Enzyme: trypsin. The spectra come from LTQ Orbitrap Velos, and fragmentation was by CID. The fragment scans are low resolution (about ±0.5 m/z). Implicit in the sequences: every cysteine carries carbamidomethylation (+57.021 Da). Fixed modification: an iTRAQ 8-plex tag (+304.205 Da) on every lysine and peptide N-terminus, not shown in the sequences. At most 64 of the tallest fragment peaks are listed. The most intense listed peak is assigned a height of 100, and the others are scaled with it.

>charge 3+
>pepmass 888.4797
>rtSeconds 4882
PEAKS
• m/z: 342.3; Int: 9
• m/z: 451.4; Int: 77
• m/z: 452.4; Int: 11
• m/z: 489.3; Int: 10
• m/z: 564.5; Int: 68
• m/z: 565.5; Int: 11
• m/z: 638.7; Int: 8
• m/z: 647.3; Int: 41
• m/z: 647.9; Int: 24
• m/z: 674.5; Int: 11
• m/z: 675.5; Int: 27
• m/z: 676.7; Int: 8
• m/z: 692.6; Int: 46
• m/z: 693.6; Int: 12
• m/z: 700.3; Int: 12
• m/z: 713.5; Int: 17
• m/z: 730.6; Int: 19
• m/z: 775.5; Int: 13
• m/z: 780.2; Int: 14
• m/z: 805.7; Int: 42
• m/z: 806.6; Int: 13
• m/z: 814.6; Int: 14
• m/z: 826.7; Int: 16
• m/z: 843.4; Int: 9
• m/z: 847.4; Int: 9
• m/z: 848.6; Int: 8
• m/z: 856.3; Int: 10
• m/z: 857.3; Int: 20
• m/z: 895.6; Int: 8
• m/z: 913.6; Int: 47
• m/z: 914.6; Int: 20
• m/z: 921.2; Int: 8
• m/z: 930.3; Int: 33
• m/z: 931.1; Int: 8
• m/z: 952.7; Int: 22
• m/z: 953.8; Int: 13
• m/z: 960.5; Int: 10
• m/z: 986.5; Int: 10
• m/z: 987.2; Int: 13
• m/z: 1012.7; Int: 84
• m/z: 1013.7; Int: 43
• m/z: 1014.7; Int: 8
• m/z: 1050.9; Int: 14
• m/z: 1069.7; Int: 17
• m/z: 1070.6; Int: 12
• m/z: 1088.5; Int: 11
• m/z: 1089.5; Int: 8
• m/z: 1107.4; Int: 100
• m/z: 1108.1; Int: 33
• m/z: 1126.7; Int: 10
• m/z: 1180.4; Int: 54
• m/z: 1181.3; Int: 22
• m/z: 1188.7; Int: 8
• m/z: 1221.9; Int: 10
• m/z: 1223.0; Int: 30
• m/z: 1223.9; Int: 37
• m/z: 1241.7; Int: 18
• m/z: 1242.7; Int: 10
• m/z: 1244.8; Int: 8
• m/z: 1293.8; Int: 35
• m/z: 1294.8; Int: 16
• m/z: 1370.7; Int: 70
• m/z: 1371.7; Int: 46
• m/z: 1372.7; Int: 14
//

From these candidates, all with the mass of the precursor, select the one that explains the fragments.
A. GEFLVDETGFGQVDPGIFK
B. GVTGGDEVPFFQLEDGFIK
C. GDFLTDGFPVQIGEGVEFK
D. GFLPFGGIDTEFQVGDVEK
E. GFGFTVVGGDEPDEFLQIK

Which one? E, GFGFTVVGGDEPDEFLQIK.

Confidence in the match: 99%
Matched peaks: y1+ = 451.4, y1+ isotope = 452.4, y2+ = 564.5, y2+ isotope = 565.5, y3-H2O+ = 674.5, y3-NH3+ = 675.5, y3-NH3+ isotope = 676.7, y3+ = 692.6, y3+ isotope = 693.6, b4+ = 713.5, y4+ = 805.7, y4+ isotope = 806.6, b5+ = 814.6, y12++ = 826.7, b14-H2O++ = 847.4, b6-H2O+ = 895.6, b6+ = 913.6, b6+ isotope = 914.6, b15-H2O++ = 921.2, b15++ = 930.3, y5+ = 952.7, y5+ isotope = 953.8, b16++ = 986.5, b7+ = 1012.7, b7+ isotope = 1013.7, b17++ = 1050.9, b8+ = 1069.7, b8+ isotope = 1070.6, b18++ = 1107.4, b9+ = 1126.7, b10+ = 1241.7, b10+ isotope = 1242.7, y8+ = 1293.8, y8+ isotope = 1294.8, b11+ = 1370.7, b11+ isotope = 1371.7